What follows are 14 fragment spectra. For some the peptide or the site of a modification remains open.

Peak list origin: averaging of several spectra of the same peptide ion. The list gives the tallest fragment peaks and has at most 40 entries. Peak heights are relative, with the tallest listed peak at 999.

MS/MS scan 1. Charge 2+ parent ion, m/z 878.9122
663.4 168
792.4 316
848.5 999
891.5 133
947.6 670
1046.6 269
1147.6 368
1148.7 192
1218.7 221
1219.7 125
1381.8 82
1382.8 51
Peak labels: 663.4 is y6; 848.5 is y8 +GQ; 947.6 is y9 +V; 1046.6 is y10 +V; 1147.6 is y11 +T; 1218.7 is y12 +A; 1381.8 is y13 +Y; 792.4 is b8-H2O; 891.5 is b9-H2O; 1148.7 is y11 13C; 1219.7 is y12 13C; 1382.8 is y13 13C
Best match: ASGC[+57.0215]YATVVGQSEDGKK
Probability: 0.90
Other candidates: none close
Monoisotopic mass: 1755.8098 Da | Intensity explained: 100%

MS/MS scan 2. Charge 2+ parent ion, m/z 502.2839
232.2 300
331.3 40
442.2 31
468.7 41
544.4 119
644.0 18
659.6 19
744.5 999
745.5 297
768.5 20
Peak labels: 331.3 is y3 +LAK; 544.4 is y5 +NV; 744.5 is y7 +SI; 442.2 is b4-H2O; 768.5 is b7-H2O; 232.2 is a2; 745.5 is y7 13C
Best match: C[+57.0215]VSINVLAK
Probability: 0.90
Other candidates: none close
Monoisotopic mass: 1002.5532 Da | Intensity explained: 96% | Protein: Pyridoxal 5'-phosphate synthase subunit Pdx1 (pdx1, C6KT50) | Species: Plasmodium falciparum

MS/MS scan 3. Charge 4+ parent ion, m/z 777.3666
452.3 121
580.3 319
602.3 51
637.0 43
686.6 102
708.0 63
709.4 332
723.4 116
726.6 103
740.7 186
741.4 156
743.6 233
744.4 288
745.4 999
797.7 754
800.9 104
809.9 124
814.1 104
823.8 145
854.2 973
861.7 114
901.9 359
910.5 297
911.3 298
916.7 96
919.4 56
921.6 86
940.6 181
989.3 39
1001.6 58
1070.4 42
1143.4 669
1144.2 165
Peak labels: 452.3 is y3 +NYR; 580.3 is y4 +Q; 709.4 is y5 +E; 797.7 is y12++; 854.2 is y13++ +I; 910.5 is y14++ +L; 726.6 is y17+++ +DEL; 814.1 is b14++; 1143.4 is b19++; 940.6 is b16-H2O++
Best match: KNNDDVDEDELLIIDREEELEQNYR
Probability: 0.90
Other candidates: none close
Monoisotopic mass: 3105.4374 Da | Intensity explained: 50%

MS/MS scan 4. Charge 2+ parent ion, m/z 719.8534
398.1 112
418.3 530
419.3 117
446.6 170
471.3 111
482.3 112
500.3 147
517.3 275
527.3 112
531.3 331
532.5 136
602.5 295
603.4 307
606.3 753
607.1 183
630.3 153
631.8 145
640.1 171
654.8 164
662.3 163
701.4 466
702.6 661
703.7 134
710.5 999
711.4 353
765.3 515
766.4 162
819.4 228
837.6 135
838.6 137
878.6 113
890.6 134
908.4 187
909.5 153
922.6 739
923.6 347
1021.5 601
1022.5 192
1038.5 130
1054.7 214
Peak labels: 418.3 is y3 +ENR; 531.3 is y4 +I; 602.5 is y5 +A; 765.3 is y6 +Y; 878.6 is y7 +L; 1038.5 is y8 +C[+57.0215]; 837.6 is b7; 908.4 is b8 +A; 1021.5 is b9 +I; 819.4 is b7-H2O; 710.5 is prec-H2O++; 419.3 is y3 13C; 532.5 is y4 13C; 766.4 is y6 13C; 1022.5 is b9 13C
Best match: AVETC[+57.0215]LYAIENR
Probability: 0.99
Other candidates: none close
Monoisotopic mass: 1437.6922 Da | Intensity explained: 42% | Protein: Hsp70-Hsp90 organising protein (HOP, Q8ILC1) | Species: Plasmodium falciparum

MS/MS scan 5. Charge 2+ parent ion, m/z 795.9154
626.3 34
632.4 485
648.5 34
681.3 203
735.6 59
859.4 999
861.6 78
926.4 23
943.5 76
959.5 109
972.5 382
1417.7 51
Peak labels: 632.4 is y5; 859.4 is y8 +GGL; 972.5 is y9 +I; 959.5 is b9
Best match: VNYNQIGGLSEQIR
Probability: 0.60
Other candidates: none close

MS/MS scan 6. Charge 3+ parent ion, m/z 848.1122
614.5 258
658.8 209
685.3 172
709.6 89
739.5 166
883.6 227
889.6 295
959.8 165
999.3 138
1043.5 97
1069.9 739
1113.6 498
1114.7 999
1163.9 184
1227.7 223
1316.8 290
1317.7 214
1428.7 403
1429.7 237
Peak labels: 614.5 is y5; 889.6 is y7 +FQ; 1114.7 is y9 +PQ; 1316.8 is y11 +SD; 658.8 is y11++; 1069.9 is y18++; 1113.6 is b10; 1428.7 is b13 +ISD; 1317.7 is y11 13C
Best match: SMADPEIQQIISDPQFQIILQK
Probability: 0.90
Other candidates: none close
Monoisotopic mass: 2541.3149 Da | Intensity explained: 70% | Protein: Hsp70-Hsp90 organising protein (HOP, Q8ILC1) | Species: Plasmodium falciparum

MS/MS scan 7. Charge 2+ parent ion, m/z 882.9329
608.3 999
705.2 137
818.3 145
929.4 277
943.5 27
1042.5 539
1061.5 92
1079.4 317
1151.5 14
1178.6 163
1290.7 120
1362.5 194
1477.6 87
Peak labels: 608.3 is y5; 1290.7 is y11; 929.4 is b8; 1042.5 is b9 +L; 705.2 is y6-H2O; 818.3 is y7-H2O; 1061.5 is y9-NH3
Best match: TMLEIVNQLDGFDNR
Probability: 0.90
Other candidates: none close
Monoisotopic mass: 1763.8512 Da | Intensity explained: 74%

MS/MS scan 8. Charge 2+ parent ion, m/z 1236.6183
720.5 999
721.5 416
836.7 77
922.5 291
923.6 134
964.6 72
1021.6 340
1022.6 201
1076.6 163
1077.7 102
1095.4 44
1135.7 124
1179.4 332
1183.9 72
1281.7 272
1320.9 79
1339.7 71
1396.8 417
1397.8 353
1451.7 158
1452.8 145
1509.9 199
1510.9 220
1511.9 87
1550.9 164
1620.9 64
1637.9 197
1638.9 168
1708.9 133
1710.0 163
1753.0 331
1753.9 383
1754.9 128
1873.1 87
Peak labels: 720.5 is y6; 922.5 is y8 +SD; 1021.6 is y9 +V; 1281.7 is y11 +FI; 1396.8 is y12 +D; 1509.9 is y13 +I; 1708.9 is y15 +AQ; 1179.4 is y20++; 1076.6 is b9; 1451.7 is b12 +DFI; 1550.9 is b13 +V; 1753.0 is b15 +SD; 1320.9 is b11-H2O; 1637.9 is y14 or b14; 721.5 is y6 13C; 923.6 is y8 13C; 1022.6 is y9 13C; 1077.7 is b9 13C; 1397.8 is y12 13C; 1452.8 is b12 13C; 1510.9 is y13 13C; 1710.0 is y15 13C; 1753.9 is b15 13C
Best match: DLKDEYAQIDFIVSDPVVSYR
Probability: 0.90
Other candidates: none close
Monoisotopic mass: 2471.2220 Da | Intensity explained: 86%

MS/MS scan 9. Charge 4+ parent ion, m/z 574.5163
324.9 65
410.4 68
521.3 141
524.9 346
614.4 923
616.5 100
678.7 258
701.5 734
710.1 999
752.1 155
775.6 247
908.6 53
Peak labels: 324.9 is y5++; 908.6 is y7 +EM; 701.5 is y11++; 614.4 is b6; 678.7 is b17+++; 410.4 is b4-H2O; 524.9 is b10-H3PO4++; 710.1 is b13-H3PO4++; 775.6 is b14-H3PO4++
Best match: LRGTADVT[+79.9663]HDLQEMKEESR
Probability: 0.70
Other candidates: LRGTADVTHDLQEMKEES[+79.9663]R 0.10; LRGT[+79.9663]ADVTHDLQEMKEESR 0.10

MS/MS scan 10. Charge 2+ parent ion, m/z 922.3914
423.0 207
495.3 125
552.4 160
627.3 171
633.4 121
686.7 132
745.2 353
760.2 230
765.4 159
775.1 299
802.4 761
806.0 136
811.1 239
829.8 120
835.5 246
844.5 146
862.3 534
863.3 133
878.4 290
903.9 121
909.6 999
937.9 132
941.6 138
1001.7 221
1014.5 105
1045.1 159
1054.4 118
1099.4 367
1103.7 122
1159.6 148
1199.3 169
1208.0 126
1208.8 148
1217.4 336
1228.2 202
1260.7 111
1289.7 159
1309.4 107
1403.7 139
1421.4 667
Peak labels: 423.0 is y4; 627.3 is y6 +GF; 1099.4 is y10; 745.2 is b6; 1217.4 is b10; 1421.4 is b12 +GF; 1199.3 is b10-H2O
Best match: VEEEEEEDDLGFSLFG
Probability: 0.90
Other candidates: none close
Monoisotopic mass: 1842.7683 Da | Intensity explained: 24%

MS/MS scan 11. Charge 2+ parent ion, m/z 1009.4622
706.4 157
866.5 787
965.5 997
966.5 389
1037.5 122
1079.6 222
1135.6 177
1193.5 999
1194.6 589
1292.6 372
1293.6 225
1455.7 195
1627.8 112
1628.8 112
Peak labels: 706.4 is y6; 866.5 is y7 +C[+57.0215]; 965.5 is y8 +V; 1193.5 is y10 +DI; 1292.6 is y11 +V; 1455.7 is y12 +Y; 1627.8 is y14 +GD; 1135.6 is b10-NH3; 966.5 is y8 13C; 1194.6 is y10 13C; 1293.6 is y11 13C; 1628.8 is y14 13C
Best match: LNYGDYVDIVC[+57.0215]DSTQQK
Probability: 0.90
Other candidates: none close
Monoisotopic mass: 2016.9099 Da | Intensity explained: 94%

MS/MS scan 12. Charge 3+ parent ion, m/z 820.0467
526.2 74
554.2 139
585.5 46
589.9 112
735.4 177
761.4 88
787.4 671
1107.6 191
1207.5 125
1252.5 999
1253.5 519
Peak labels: 1252.5 is y11; 735.4 is b7; 526.2 is b10++ +SID; 1107.6 is b11 +G; 554.2 is b11++; 1253.5 is y11 13C
Best match: HATNTPISIDGVPEFEDGTSEEL
Probability: 0.60
Other candidates: none close

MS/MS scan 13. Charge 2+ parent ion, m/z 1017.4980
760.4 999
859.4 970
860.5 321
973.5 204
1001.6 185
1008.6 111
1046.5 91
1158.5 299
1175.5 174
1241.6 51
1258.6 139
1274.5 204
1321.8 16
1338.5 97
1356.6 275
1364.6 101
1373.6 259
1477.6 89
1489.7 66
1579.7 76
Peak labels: 760.4 is y6; 859.4 is y7 +V; 1477.6 is y12; 1175.5 is b10; 1274.5 is b11 +V; 1373.6 is b12 +V; 1158.5 is b10-NH3; 1356.6 is b12-NH3; 1008.6 is prec-H2O++; 860.5 is y7 13C
Best match: LNVETNNNYIVVDENQR
Probability: 0.90
Other candidates: none close
Monoisotopic mass: 2032.9814 Da | Intensity explained: 78% | Protein: Glutathione reductase (GR, O15770) | Species: Plasmodium falciparum

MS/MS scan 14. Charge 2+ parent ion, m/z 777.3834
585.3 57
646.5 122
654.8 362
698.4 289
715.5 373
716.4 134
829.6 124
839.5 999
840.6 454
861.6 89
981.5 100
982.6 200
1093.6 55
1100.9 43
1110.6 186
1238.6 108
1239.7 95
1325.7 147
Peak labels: 839.5 is y7; 1238.6 is y11; 1325.7 is y12 +S; 715.5 is b7; 829.6 is b8 +N; 698.4 is b7-NH3; 981.5 is b10-H2O; 982.6 is b10-NH3; 716.4 is b7 13C; 840.6 is y7 13C; 1239.7 is y11 13C
Best match: DISEGNVNGINFFK
Probability: 0.90
Other candidates: none close
Monoisotopic mass: 1552.7522 Da | Intensity explained: 77%

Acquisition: Sample: Plasmodium falciparum. Fragment ions were generated by CID. Low-resolution MS/MS; allow 0.5 m/z on fragment masses.